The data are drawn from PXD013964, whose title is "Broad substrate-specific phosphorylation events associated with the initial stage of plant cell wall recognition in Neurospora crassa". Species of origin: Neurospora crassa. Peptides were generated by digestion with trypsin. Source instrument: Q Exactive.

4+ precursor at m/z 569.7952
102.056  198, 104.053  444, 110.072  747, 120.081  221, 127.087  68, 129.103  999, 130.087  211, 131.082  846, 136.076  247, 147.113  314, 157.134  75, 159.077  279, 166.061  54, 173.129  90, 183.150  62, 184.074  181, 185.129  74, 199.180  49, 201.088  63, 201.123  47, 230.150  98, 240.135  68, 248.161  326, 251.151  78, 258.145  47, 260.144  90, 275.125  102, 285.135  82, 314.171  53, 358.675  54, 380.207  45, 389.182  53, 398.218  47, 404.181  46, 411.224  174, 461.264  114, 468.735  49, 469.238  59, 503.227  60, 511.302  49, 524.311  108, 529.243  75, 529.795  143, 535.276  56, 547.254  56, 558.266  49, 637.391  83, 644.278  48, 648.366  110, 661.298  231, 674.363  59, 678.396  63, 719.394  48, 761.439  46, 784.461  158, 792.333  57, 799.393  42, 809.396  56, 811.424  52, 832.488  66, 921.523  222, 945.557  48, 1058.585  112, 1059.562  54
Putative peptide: SAMKENMEALIHHFLLYTK 99%
Modified residues: none | Monoisotopic mass: 2275.1493 Da | Error: +1.0 ppm | Source protein: NADH-ubiquinone oxidoreductase 49 kDa subunit, mitochondrial (nuo-49, P22142) | Protein positions: 384-402 | Order not fixed by the main ion series: S1-A2, M3-E5, A9-I11
Fragment matches: y(1) (147.113), y(2) (248.161), y(3) (411.224), y(4) (524.311), y(5) (637.391), y(6) (784.461), y(7) (921.523), y(7)++ (461.264), y(8) (1058.585), y(8)++ (529.795), y(11)++ (678.396), y(17)++ (1059.562), b(2) (159.077), b(5) (547.254), b(6) (661.298), b(7) (792.333), y(1)-H2O (129.103), y(1)-NH3 (130.087), y(2)-H2O (230.150), b(5)-H2O (529.243), b(6)-NH3 (644.278), a(2) (131.082), int(AL-CO) (157.134), int(AL) (185.129), int(EA) (201.088), int(KE-H2O) (240.135), int(IH) (251.151), int(KE) (258.145), int(MK) (260.144), int(HH) (275.125), int(HF) (285.135), int(EAL) (314.171), int(HFL) (398.218), int(MKEN) (503.227), int(HFLL) (511.302), int(IHHF) (535.276), imm. E (102.056), imm. M (104.053), imm. H (110.072), imm. F (120.081), imm. Y (136.076)